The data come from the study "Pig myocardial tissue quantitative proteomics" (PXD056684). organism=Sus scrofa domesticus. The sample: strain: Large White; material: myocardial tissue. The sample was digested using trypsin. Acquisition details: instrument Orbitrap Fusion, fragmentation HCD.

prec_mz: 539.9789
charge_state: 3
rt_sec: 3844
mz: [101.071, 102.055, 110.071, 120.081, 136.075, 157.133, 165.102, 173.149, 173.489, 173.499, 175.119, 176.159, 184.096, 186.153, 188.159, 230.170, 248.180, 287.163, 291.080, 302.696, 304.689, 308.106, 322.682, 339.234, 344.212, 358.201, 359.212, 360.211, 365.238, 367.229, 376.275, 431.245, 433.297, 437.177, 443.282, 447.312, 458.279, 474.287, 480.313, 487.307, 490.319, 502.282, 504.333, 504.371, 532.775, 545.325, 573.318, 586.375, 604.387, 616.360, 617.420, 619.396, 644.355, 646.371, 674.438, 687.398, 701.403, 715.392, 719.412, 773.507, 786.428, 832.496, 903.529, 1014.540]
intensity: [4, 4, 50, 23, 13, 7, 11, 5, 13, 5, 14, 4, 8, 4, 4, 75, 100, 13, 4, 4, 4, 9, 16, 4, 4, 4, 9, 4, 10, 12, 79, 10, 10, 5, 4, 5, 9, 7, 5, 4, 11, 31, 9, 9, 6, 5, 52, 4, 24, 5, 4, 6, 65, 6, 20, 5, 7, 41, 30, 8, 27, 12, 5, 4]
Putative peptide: (tmt)-SNAAAAALDK(succ)K(tmt)
Reliability: good
Modifications: a TMT 6/10/11-plex tag on the N-terminus, succinylation on K10 and a TMT 6/10/11-plex tag on K11
Formula: C64[13C]8H122N16[15N]2O23
Mass error: +0.6 ppm
Intensity explained: 51%
Backbone bonds with an ion: 9 of 10
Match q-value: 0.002
Neutral mass: 1616.915 Da
Peak labels:
376.275: y1
604.387: y2
302.696: y2++
719.412: y3
360.211: y3++
832.496: y4
903.529: y5
431.245: b2
502.282: b3
573.318: b4
644.355: b5
715.392: b6
786.428: b7
1014.540: b9
586.375: y2-H2O
701.403: y3-H2O
474.287: a3
545.325: a4
616.360: a5
687.398: a6
230.170: cleaved tag